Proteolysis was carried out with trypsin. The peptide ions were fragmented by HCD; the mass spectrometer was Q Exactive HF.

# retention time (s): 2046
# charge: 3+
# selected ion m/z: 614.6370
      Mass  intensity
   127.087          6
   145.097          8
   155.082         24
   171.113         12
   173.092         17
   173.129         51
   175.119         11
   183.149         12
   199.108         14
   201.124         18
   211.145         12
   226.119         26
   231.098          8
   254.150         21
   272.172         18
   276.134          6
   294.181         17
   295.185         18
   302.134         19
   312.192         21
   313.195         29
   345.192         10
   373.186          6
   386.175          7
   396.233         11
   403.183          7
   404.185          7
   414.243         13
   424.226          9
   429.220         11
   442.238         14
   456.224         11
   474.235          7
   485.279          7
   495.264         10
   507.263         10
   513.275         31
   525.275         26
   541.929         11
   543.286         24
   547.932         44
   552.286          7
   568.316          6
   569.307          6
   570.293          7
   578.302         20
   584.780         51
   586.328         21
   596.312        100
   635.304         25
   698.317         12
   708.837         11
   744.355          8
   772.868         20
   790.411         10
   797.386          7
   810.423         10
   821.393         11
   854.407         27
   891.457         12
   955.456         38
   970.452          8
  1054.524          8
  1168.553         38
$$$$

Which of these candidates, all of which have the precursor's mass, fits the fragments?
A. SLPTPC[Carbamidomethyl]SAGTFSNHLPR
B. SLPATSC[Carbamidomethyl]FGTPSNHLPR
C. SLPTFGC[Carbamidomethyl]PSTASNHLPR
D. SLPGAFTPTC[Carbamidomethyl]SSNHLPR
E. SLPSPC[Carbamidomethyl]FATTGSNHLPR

D fits best.

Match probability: 99%
Identified fragments: a2 = 173.129 | y10(2+) = 584.780 | y15(3+) = 547.932 | y10 = 1168.553 | PGA internal = 226.119 | y11(2+) = 635.304 | y14(2+) = 772.868 | b2 = 201.124 | y2 = 272.172 | y15(2+) = 821.393 | y1 = 175.119 | y12(2+) = 708.837 | y7 = 810.423 | y8 = 970.452 | y13(2+) = 744.355 | PGAFT internal = 474.235 | GAF internal = 276.134 | PGAF internal = 373.186